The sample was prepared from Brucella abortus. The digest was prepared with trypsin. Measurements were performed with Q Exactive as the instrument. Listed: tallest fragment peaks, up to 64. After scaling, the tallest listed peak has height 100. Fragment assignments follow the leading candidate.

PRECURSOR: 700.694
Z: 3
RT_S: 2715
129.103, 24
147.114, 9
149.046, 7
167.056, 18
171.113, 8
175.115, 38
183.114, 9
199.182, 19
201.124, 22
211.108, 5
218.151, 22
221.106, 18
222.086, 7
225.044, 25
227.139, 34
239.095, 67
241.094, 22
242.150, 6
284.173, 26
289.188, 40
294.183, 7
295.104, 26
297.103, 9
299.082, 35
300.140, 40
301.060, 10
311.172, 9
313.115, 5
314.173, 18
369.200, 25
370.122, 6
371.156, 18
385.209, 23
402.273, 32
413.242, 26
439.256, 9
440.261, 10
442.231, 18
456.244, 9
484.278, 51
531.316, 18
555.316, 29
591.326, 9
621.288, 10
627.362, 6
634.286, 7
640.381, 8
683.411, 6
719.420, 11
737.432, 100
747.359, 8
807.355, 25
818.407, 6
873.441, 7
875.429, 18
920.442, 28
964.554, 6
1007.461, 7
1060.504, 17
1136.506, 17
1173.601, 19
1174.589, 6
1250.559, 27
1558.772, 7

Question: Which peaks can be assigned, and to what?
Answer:
y(7)	737.432
b(8)	920.442
b(11)	1250.559
y(2)	284.173
b(7)	807.355
y(1)-18	129.103
b(10)	1136.506
y(7)-18	719.420
b(5)	621.288
y(4)	440.261
internal PTVGVH	591.326
y(1)	147.114
y(6)	640.381
b(9)	1007.461
y(9)	964.554

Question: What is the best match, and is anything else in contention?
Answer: KTFEDGELSENLPTVGVHK - very strong, 99%